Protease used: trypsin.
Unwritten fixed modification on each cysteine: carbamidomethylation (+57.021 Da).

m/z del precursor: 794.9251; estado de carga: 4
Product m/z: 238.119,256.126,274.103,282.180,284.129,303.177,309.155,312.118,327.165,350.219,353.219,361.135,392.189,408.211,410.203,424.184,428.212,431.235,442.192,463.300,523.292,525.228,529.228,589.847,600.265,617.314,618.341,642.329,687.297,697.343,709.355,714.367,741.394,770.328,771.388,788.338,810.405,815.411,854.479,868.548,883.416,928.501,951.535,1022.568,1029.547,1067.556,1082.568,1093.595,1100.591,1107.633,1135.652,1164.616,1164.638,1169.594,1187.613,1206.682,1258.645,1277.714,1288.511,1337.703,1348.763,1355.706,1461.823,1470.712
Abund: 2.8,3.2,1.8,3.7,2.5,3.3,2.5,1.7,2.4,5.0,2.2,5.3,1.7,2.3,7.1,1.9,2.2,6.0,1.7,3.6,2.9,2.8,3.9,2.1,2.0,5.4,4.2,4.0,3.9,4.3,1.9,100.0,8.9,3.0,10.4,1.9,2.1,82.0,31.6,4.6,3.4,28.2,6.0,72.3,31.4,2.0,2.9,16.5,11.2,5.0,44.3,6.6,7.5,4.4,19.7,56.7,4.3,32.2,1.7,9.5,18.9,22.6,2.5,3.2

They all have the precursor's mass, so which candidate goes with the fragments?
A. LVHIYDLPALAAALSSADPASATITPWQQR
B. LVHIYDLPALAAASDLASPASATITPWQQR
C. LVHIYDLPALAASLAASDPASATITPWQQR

A fits best. Matched b and y ion counts: 26 for A, 23 for B and 23 for C.

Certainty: very high, 99%
Matched peaks:
- y2, 303.177
- y3, 431.235
- y4, 617.314
- y4(2+), 309.155
- y5, 714.367
- y6, 815.411
- y6(2+), 408.211
- y7, 928.501
- y8, 1029.547
- y9, 1100.591
- y10, 1187.613
- y11, 1258.645
- y12, 1355.706
- y13, 1470.712
- y14(2+), 771.388
- b3, 350.219
- b4, 463.300
- b6, 741.394
- b7, 854.479
- b8, 951.535
- b9, 1022.568
- b10, 1135.652
- b11, 1206.682
- b12, 1277.714
- b13, 1348.763
- b14, 1461.823
- y5-NH3, 697.343
- y9-H2O, 1082.568
- y10-H2O, 1169.594
- y12-H2O, 1337.703
- PAS-H2O internal, 238.119
- PAS internal, 256.126
- SAD internal, 274.103
- LPA internal, 282.180
- PASA internal, 327.165
- PALA internal, 353.219
- SSAD internal, 361.135
- PASAT internal, 428.212